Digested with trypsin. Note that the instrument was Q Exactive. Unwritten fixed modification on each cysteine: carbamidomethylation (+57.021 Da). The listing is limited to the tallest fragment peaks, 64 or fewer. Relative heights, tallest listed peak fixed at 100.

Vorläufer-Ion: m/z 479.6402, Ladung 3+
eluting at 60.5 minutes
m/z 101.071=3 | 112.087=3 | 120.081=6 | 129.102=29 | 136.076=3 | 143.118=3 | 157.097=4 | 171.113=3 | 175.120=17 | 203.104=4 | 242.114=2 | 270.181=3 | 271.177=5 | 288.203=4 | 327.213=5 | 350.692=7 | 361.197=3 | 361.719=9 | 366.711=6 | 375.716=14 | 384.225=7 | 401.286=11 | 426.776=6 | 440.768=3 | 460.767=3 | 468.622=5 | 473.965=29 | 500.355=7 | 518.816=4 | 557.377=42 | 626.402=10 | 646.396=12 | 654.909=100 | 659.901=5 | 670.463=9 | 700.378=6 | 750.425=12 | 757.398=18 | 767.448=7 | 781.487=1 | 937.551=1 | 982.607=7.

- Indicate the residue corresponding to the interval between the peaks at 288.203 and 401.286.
  Gap: 113.083 | Match: leucine or isoleucine (L/I) | Residue mass: 113.084

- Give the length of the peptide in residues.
  Number of residues: 13.

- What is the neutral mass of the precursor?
  1435.899 Da; that is (m/z − 1.00728) times 3.

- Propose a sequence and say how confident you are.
  KGLRPSQIGVILR (0.99)

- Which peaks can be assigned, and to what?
  175.120 is y1 | 288.203 is y2 | 401.286 is y3 | 500.355 is y4 | 557.377 is y5 | 670.463 is y6 | 982.607 is y9 | 626.402 is y11++ | 654.909 is y12++ | 767.448 is b7 | 384.225 is b7++ | 440.768 is b8++ | 937.551 is b9 | 518.816 is b10++ | 271.177 is y2-NH3 | 781.487 is y7-NH3 | 646.396 is y12-NH3++ | 750.425 is b7-NH3 | 375.716 is b7-NH3++ | 460.767 is b9-NH3++ | 473.965 is p-NH3+++ | 129.102 is internal GV-CO | 143.118 is internal GL-CO | 157.097 is internal GV | 171.113 is internal GL | 270.181 is internal IGV | 327.213 is internal GLR | 101.071 is Q immonium | 112.087 is R-NH3 immonium

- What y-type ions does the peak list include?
  y1, y2, y3, y4, y5, y6, y9, y11 and y12.